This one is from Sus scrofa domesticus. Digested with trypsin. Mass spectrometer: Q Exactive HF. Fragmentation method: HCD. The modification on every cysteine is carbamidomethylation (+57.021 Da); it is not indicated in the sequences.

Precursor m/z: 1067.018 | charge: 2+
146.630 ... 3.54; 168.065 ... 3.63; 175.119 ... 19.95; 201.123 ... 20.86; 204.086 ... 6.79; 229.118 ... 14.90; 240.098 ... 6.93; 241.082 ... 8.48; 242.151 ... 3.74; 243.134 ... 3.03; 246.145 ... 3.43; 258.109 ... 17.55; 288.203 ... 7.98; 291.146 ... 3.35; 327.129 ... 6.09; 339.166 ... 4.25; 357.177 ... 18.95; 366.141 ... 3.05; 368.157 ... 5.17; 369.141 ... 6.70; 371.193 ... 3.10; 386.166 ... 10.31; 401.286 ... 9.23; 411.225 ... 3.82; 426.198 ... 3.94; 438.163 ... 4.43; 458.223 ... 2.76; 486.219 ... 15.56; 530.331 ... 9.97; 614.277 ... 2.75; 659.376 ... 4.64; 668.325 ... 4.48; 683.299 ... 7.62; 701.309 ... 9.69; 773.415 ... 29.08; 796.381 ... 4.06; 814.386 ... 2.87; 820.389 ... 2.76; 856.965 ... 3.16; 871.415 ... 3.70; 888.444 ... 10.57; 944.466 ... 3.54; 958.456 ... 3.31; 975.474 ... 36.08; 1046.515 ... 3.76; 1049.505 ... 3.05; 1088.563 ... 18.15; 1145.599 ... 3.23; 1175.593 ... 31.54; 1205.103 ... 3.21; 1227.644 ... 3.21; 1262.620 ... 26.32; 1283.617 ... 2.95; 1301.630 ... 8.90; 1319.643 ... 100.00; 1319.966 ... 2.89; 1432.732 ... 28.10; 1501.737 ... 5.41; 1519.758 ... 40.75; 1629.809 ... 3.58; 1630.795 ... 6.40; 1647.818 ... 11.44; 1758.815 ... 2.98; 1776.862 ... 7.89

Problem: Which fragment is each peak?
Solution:
y1+ 175.119
a2+ 201.123
b2+ 229.118
internal QE-H2O 240.098
internal LQ 242.151
internal EL 243.134
internal QE 258.109
y2+ 288.203
b3-H2O+ 339.166
b3+ 357.177
internal QEQ-H2O 368.157
internal LQE 371.193
internal QEQ 386.166
y3+ 401.286
a4+ 458.223
b4+ 486.219
y4+ 530.331
b5+ 614.277
y5+ 659.376
b6-H2O+ 683.299
b6+ 701.309
y6+ 773.415
b7-H2O+ 796.381
b7+ 814.386
b8+ 871.415
y7+ 888.444
b9+ 958.456
y8+ 975.474
y9+ 1088.563
y10+ 1175.593
y11+ 1262.620
y12-H2O+ 1301.630
y12+ 1319.643
y13+ 1432.732
y14-H2O+ 1501.737
y14+ 1519.758
y15-H2O+ 1629.809
y15-NH3+ 1630.795
y15+ 1647.818
y16+ 1776.862

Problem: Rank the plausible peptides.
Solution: DLQEQSLGSSLSDNEELIR
Posterior probability: 99%
Also possible: none

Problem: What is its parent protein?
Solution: Coiled-coil domain-containing protein 141 (A0A8D0Z1M2), residues 271 to 289; number of other genes with the same peptide: 35.

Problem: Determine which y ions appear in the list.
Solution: y1, y2, y3, y4, y5, y6, y7, y8, y9, y10, y11, y12, y13, y14, y15 and y16.

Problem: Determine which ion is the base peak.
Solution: Peak m/z 1319.643 -> y12+: the last 12 residues (GSSLSDNEELIR), charge 1+.

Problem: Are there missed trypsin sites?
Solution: Missed sites: 0.